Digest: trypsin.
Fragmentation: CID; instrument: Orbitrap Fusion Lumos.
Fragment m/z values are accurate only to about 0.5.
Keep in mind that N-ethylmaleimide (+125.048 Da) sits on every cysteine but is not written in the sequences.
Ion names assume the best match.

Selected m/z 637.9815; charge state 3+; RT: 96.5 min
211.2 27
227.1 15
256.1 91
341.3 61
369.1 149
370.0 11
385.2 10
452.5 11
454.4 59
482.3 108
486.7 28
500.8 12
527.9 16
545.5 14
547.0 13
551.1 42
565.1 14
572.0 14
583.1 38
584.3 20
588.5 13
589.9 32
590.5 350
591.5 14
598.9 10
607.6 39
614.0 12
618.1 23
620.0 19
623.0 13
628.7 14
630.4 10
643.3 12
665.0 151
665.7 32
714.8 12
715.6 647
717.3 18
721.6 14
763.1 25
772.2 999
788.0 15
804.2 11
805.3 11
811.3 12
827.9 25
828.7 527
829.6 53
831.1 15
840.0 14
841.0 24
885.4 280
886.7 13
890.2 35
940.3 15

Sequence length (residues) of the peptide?
Residues: 17.

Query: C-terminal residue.
Arginine, written R.

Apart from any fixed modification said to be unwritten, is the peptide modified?
No.

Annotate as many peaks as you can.
486.7: y8++, 551.1: y9++ +E, 607.6: y10++ +I, 665.0: y11++ +D, 715.6: y12++ +T, 828.7: y14++ +LI, 885.4: y15++ +L, 590.5: y15+++, 256.1: b3 +AAL, 482.3: b5 +LI, 369.1: y3 or b4, 772.2: y13++ or b14++

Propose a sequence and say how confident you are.
AALLITDIEMPEMDGHR [near certain]

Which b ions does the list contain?
b3 and b5.

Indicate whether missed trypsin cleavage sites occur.
Missed sites: 0.

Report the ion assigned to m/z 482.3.
Assignment for m/z 482.3: b5, i.e. the first 5 residues (AALLI), charge 1+.

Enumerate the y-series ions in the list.
y8, y9, y10, y11, y12, y14 and y15.